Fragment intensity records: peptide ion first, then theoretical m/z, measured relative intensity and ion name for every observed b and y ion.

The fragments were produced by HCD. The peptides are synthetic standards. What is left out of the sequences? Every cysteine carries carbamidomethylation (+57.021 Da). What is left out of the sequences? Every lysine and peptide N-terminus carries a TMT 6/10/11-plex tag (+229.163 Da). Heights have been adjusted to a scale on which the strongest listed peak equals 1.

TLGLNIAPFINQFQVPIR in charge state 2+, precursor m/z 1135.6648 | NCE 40
175.119;0.18 <y1>|288.203;0.01 <y2>|331.218;0.54 <b1>|385.256;0.27 <y3>|444.302;0.27 <b2>
484.324;0.09 <y4>|501.323;0.60 <b3>|612.383;0.05 <y5>|614.407;0.34 <b4>|728.450;1.00 <b5>
759.451;0.08 <y6>|841.534;0.37 <b6>|887.510;0.07 <y7>|912.572;0.43 <b7>|1001.553;0.12 <y8>
1114.637;0.06 <y9>|1156.693;0.07 <b9>|1261.705;0.05 <y10>|1269.777;0.03 <b10>|1358.758;0.62 <y11>
1383.820;0.02 <b11>|1429.795;0.39 <y12>|1511.878;0.02 <b12>|1542.879;0.12 <y13>|1656.922;0.17 <y14>
1658.947;0.01 <b13>|1770.006;0.05 <y15>|1827.028;0.13 <y16>|1940.112;0.07 <y17>

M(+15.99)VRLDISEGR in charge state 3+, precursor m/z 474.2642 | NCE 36
175.119;0.30 <y1>|224.611;0.01 <y4++>|232.140;0.94 <y2>|281.153;0.01 <y5++>|316.691;0.05 <b3++>
361.183;0.12 <y3>|377.206;0.08 <b1>|430.747;0.25 <b5++>|448.215;0.64 <y4>|473.259;0.06 <y8++>
476.274;0.06 <b2>|487.289;0.03 <b6++>|522.793;0.33 <y9++>|530.805;0.05 <b7++>|561.299;1.00 <y5>
595.326;0.08 <b8++>|623.837;0.03 <b9++>|676.326;0.34 <y6>|789.410;0.20 <y7>

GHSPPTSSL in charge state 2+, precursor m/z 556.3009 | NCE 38
110.071;0.01 <Imm-H>|132.102;0.08 <y1>|219.134;0.16 <y2>|287.192;0.07 <b1>|304.671;0.24 <b4++>
306.166;0.03 <y3>|353.198;0.04 <b5++>|403.722;0.12 <b6++>|407.214;0.02 <y4>|424.251;0.37 <b2>
447.238;0.03 <b7++>|490.754;0.02 <b8++>|504.266;0.08 <y5>|511.283;1.00 <b3>|601.319;0.27 <y6>
608.335;0.05 <b4>|806.436;0.06 <b6>|893.468;0.01 <b7>

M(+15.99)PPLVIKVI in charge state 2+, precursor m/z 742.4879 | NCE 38
231.170;0.05 <y2>|377.206;1.00 <b1>|457.336;0.03 <y6++>|474.258;0.05 <b2>|505.862;0.06 <y7++>
554.389;0.86 <y8++>|588.428;0.37 <y3>|627.406;0.17 <b7++>|676.941;0.09 <b8++>|684.395;0.04 <b4>
701.512;0.38 <y4>|783.464;0.05 <b5>|800.581;0.18 <y5>|896.548;0.03 <b6>|913.665;0.08 <y6>
1010.718;0.22 <y7>|1107.770;0.93 <y8>

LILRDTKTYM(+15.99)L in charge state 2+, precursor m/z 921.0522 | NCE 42
343.254;1.00 <b1>|456.338;0.66 <b2>|569.422;0.30 <b3>|649.932;0.21 <b7++>|700.456;0.21 <b8++>
725.523;0.20 <b4>|781.987;0.20 <b9++>|840.550;0.34 <b5>|941.598;0.19 <b6>

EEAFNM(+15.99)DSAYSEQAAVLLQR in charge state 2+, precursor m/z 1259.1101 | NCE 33
175.119;0.49 <y1>|303.178;0.19 <y2>|359.213;0.75 <b1>|416.262;0.30 <y3>|488.255;1.00 <b2>
529.346;0.51 <y4>|559.292;0.91 <b3>|628.414;0.20 <y5>|699.451;0.22 <y6>|706.361;0.76 <b4>
770.488;0.24 <y7>|820.404;0.61 <b5>|898.547;0.32 <y8>|967.439;0.09 <b6>|1027.589;0.11 <y9>
1082.466;0.32 <b7>|1114.621;0.34 <y10>|1169.498;0.10 <b8>|1277.685;0.23 <y11>|1348.722;0.18 <y12>
1403.599;0.11 <b10>|1435.754;0.64 <y13>|1550.781;0.14 <y14>

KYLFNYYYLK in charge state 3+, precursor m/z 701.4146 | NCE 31
294.218;0.04 <b1++>|375.749;0.13 <b2++>|376.276;0.39 <y1>|432.291;0.39 <b3++>|489.360;0.46 <y2>
505.826;0.34 <b4++>|562.847;0.82 <b5++>|644.379;1.00 <b6++>|652.423;0.70 <y3>|725.910;0.73 <b7++>
750.491;0.03 <b2>|807.442;0.37 <b8++>|815.486;0.55 <y4>|863.984;0.12 <b9++>|978.550;0.18 <y5>
1010.644;0.05 <b4>|1092.593;0.17 <y6>|1124.687;0.09 <b5>|1239.661;0.12 <y7>|1287.750;0.06 <b6>
1352.745;0.02 <y8>|1450.813;0.04 <b7>|1515.808;0.03 <y9>|1613.877;0.02 <b8>

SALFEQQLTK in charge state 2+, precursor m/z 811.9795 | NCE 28
317.202;0.50 <b1>|376.276;0.75 <y1>|388.239;0.75 <b2>|477.323;0.75 <y2>|501.323;1.00 <b3>
590.407;0.50 <y3>|648.392;0.50 <b4>|718.466;0.25 <y4>|777.434;0.50 <b5>|846.525;0.25 <y5>
1122.636;0.25 <y7>

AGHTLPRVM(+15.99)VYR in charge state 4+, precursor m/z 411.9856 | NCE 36
175.119;0.28 <y1>|248.147;0.43 <b3++>|298.671;0.22 <b4++>|301.207;0.26 <b1>|338.182;0.10 <y2>
355.213;0.02 <b5++>|358.229;1.00 <b2>|420.231;0.03 <y6++>|468.758;0.26 <y7++>|495.288;0.25 <b3>
525.300;0.06 <y8++>|575.824;0.07 <y9++>|584.286;0.02 <y4>|596.335;0.05 <b4>|683.354;0.02 <y5>
709.419;0.03 <b5>

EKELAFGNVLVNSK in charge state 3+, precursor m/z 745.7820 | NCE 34
358.739;0.01 <b2++>|359.213;0.02 <b1>|376.276;0.09 <y1>|423.260;0.11 <b3++>|463.308;0.16 <y2>
479.802;0.13 <b4++>|515.321;0.25 <b5++>|577.351;0.47 <y3>|588.855;0.17 <b6++>|617.366;0.18 <b7++>
674.387;1.00 <b8++>|676.419;0.42 <y4>|723.922;0.73 <b9++>|780.464;0.33 <b10++>|789.503;0.30 <y5>
829.998;0.08 <b11++>|845.513;0.02 <b3>|887.019;0.02 <b12++>|888.572;0.04 <y6>|958.597;0.02 <b4>
1002.615;0.02 <y7>|1029.635;0.03 <b5>|1059.636;0.04 <y8>|1176.703;0.01 <b6>|1206.704;0.02 <y9>
1347.767;0.02 <b8>